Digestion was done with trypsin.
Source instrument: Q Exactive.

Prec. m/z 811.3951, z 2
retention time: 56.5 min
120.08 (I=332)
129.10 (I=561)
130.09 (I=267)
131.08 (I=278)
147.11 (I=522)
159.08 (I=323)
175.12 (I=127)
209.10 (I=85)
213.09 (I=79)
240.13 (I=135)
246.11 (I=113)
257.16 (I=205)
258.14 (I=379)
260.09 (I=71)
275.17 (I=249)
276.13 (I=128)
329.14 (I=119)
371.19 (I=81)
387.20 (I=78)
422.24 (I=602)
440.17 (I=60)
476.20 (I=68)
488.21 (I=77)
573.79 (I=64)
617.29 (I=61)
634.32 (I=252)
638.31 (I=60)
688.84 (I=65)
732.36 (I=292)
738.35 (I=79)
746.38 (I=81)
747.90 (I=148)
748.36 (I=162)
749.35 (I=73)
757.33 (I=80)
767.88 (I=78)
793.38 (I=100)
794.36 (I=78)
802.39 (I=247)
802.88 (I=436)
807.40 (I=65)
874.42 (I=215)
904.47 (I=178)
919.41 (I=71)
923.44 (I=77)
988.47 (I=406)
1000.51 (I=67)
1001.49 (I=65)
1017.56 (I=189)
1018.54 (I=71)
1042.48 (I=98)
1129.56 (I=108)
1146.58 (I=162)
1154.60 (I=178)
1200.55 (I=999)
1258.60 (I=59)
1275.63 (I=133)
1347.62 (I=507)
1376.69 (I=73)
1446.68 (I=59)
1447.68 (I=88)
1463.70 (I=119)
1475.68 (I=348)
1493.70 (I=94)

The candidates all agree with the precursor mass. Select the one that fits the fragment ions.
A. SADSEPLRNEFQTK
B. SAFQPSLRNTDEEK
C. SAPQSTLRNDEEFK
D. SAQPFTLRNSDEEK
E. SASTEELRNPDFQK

SASTEELRNPDFQK, option E.

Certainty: 99%
Annotated peaks:
F immonium 120.08
y1-H2O 129.10
y1-NH3 130.09
a2 131.08
y1 147.11
b2 159.08
PD internal 213.09
b3 246.11
y2-H2O 257.16
y2-NH3 258.14
y2 275.17
FQ internal 276.13
b4-H2O 329.14
y3 422.24
b5 476.20
PDFQ internal 488.21
y9++ 573.79
y5-NH3 617.29
y5 634.32
y10++ 638.31
y11++ 688.84
y12++ 732.36
b13++ 738.35
y6 748.36
y13++ 767.88
precursor-H2O++ 802.39
precursor-NH3++ 802.88
b8 874.42
y7 904.47
b9 988.47
y8-NH3 1000.51
y8 1017.56
y9-NH3 1129.56
y9 1146.58
b11 1200.55
y10-NH3 1258.60
y10 1275.63
b12 1347.62
y11 1376.69
y12-NH3 1446.68
a13 1447.68
y12 1463.70
b13 1475.68